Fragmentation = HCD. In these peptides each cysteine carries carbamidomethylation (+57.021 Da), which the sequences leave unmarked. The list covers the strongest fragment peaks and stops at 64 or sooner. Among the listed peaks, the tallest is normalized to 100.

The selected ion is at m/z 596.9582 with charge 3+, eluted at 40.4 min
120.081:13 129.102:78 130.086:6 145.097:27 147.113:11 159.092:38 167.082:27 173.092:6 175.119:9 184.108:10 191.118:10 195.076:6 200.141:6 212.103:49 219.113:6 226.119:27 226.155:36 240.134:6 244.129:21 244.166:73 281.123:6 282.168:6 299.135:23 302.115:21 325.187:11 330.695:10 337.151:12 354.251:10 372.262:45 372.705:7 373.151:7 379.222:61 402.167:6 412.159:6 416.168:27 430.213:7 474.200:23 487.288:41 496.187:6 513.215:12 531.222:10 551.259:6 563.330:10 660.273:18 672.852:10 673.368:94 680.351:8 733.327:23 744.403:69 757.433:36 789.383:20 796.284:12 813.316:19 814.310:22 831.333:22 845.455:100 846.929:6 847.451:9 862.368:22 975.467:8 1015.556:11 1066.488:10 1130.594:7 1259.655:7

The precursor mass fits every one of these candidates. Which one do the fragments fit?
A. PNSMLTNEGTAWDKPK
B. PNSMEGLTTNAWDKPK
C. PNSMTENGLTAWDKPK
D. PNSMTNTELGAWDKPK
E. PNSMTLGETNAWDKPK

C; PNSMTENGLTAWDKPK. How many b and y ions match? 12 for A, 11 for B, 16 for C, 12 for D and 12 for E.

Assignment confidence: firm
Annotated peaks: {"845.455": "y7", "673.368": "y5", "129.102": "y1-H2O", "244.166": "y2", "744.403": "y6", "212.103": "b2", "372.262": "y3", "487.288": "y4", "159.092": "immonium W", "226.155": "y2-H2O", "145.097": "TA-CO internal", "299.135": "b3", "474.200": "TAWD internal", "814.310": "b8-NH3", "831.333": "b8", "244.129": "DK internal", "302.115": "WD internal", "789.383": "y14++", "813.316": "b8-H2O", "660.273": "b6", "513.215": "b5-H2O", "1015.556": "y9", "147.113": "y1", "531.222": "b5", "184.108": "a2", "354.251": "y3-H2O", "680.351": "y12++", "373.151": "AWD internal", "372.705": "y6++", "130.086": "y1-NH3", "195.076": "b2-NH3", "173.092": "TA internal", "281.123": "b3-H2O"}